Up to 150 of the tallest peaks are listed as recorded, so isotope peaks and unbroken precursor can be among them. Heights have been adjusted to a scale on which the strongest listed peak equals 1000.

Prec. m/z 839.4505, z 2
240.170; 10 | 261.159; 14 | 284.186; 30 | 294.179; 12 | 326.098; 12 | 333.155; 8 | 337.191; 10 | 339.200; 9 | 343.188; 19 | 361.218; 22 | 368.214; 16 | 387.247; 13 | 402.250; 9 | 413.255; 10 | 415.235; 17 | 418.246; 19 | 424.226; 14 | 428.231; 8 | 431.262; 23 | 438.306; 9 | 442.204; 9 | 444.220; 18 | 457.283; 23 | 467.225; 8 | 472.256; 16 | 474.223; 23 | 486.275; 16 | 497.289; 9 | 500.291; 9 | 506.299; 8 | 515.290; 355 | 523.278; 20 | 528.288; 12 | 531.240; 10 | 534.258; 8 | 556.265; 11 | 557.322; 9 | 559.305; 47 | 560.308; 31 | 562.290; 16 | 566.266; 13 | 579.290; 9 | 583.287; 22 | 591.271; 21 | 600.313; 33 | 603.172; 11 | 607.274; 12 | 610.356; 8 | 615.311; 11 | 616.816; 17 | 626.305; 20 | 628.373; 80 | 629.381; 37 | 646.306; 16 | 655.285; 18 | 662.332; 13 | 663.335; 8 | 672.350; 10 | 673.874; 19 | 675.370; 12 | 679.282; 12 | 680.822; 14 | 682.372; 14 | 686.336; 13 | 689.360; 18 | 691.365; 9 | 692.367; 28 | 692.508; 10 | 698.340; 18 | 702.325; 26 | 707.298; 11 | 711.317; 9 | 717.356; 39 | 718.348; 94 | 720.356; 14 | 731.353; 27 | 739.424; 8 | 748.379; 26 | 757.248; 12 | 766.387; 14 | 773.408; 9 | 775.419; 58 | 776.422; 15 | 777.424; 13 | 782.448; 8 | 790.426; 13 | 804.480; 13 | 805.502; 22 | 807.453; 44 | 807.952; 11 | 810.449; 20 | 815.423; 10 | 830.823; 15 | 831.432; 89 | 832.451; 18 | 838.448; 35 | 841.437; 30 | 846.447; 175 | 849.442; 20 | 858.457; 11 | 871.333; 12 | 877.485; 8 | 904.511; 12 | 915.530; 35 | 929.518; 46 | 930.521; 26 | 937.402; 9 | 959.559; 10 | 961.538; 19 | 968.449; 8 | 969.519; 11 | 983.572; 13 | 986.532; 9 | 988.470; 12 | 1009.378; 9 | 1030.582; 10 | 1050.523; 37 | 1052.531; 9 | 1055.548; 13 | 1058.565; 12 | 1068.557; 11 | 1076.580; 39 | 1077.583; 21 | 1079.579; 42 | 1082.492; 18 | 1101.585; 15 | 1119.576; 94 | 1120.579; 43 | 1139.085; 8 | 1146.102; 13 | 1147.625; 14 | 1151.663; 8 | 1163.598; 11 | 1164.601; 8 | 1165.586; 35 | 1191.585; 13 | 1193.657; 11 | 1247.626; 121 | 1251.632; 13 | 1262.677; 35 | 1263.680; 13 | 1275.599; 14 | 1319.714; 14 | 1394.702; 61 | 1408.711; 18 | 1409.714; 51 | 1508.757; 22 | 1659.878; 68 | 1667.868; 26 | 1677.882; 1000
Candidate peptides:
1) IGLFQC(cam)IAM(ox)IPGVSR | 99%
Mods: carbamidomethylation on C6 and oxidation on M9 | Chemical formula: C74H124N20O20S2 | Matched intensity: 51% | Cleavages seen: 9 of 14 | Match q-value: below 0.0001 | Protein: Undecaprenyl-diphosphatase (uppP, Q9RB37) | Protein positions: 141-155 | Taxon: Flavobacterium johnsoniae | Neutral mass: 1676.886 Da | Order not fixed by the main ion series: I1-L3, C6-I7, V13-R15
Peak assignments:
361.218	y3
413.255	b4-H2O
418.246	y4
431.262	b4
497.289	y5-H2O
515.290	y5
615.311	y11-H2O^2
628.373	y6
629.381	y6 isotope
702.325	b6-NH3
775.419	y7
776.422	y7 isotope
777.424	y7 2nd isotope
807.453	precursor-CH4SO^2
807.952	precursor-CH4SO^2 isotope
815.423	b7-NH3
832.451	b7
846.447	y8
1050.523	b9
1119.576	y10
1120.579	y10 isotope
1163.598	b10
1164.601	b10 isotope
1247.626	y11
1394.702	y12
1677.882	precursor
Looks chimeric with: GPIFANFVLADEINR, charge 2, m/z 838.45; its peaks: y3 402.250, b4 415.235, b5 486.275, b6 600.313, y6 717.356, b10 1030.582, y9 1076.580

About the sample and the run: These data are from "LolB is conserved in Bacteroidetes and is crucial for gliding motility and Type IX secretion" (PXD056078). Taxonomy: Flavobacterium johnsoniae. The protein sample was treated with trypsin for digestion. Spectrometer: timsTOF Pro.